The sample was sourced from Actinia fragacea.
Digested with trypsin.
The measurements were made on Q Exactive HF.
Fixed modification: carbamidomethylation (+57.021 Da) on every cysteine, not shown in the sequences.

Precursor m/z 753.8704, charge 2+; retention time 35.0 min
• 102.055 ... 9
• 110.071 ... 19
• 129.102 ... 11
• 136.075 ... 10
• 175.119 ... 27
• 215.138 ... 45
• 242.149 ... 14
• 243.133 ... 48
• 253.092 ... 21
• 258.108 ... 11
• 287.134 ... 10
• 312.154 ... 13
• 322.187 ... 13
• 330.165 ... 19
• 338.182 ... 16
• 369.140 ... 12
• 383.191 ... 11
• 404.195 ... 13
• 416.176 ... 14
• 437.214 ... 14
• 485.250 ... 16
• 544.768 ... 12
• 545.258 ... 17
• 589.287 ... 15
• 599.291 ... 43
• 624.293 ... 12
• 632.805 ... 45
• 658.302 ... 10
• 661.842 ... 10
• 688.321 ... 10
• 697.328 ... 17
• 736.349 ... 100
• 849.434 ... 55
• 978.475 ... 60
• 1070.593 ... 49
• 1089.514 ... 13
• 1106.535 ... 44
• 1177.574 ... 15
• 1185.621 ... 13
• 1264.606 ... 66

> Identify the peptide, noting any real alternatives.
LESAQEIHNFYR
Confidence: 0.99
Runners-up: none found

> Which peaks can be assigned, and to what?
102.055 [imm E]; 110.071 [imm H]; 136.075 [imm Y]; 175.119 [y1]; 215.138 [a2]; 243.133 [b2]; 258.108 [QE internal]; 287.134 [SAQ internal]; 312.154 [b3-H2O]; 330.165 [b3]; 338.182 [y2]; 383.191 [b4-H2O]; 416.176 [ESAQ internal]; 485.250 [y3]; 544.768 [y8-H2O(2+)]; 545.258 [y8-NH3(2+)]; 589.287 [y9(2+)]; 599.291 [y4]; 624.293 [y10-NH3(2+)]; 632.805 [y10(2+)]; 658.302 [b6]; 688.321 [y11-H2O(2+)]; 697.328 [y11(2+)]; 736.349 [y5]; 849.434 [y6]; 978.475 [y7]; 1089.514 [y8-NH3]; 1106.535 [y8]; 1177.574 [y9]; 1264.606 [y10]

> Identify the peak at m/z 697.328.
The signal at m/z 697.328 is annotated y11(2+): the last 11 residues (ESAQEIHNFYR), charge 2+.

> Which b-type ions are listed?
b2, b3 and b6.